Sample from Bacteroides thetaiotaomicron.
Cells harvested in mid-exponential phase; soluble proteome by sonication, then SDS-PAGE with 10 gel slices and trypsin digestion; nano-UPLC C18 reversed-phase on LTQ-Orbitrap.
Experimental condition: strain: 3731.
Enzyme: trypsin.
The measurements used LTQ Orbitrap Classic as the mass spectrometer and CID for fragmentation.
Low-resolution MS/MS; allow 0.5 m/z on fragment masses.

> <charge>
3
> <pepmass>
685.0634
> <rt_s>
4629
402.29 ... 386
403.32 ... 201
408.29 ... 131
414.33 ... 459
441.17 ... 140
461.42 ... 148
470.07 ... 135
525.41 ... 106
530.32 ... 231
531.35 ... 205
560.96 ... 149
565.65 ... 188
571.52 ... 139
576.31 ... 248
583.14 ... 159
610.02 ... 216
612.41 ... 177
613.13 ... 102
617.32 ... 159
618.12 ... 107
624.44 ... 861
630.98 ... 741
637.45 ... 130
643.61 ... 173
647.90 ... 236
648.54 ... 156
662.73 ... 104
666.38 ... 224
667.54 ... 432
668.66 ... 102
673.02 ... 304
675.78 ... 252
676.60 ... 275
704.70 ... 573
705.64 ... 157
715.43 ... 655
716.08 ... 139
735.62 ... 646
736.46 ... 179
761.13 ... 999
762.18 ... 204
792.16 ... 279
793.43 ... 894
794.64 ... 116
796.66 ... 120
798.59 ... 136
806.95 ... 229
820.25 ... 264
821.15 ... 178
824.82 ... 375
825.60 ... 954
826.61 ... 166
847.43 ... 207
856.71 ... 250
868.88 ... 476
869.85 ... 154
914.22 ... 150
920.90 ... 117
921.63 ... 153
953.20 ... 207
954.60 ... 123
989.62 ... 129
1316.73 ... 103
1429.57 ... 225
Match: VLEVPVGVFFDNIPIPGIK (0.90)
Chemical formula: C100H157N21O25
Calculated monoisotopic mass: 2052.1659 Da
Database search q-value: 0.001
From protein: Helix-turn-helix (ERS852557_01712, A0A174R9L7)
Species: Bacteroides thetaiotaomicron
Precursor neutral mass: 2052.168 Da
Order not fixed by the main ion series: V1-L2, P5-V6, G7-V8, F9-N12, P14-I15, G17-K19
Peak annotations:
  414.33 y4
  441.17 b4
  624.44 y6
  630.98 y11++
  637.45 b6
  666.38 a7
  715.43 b13++
  793.43 b8
  806.95 y15++
  856.71 y16++
  868.88 b16++
  920.90 y17++
  1316.73 b12
  1429.57 b13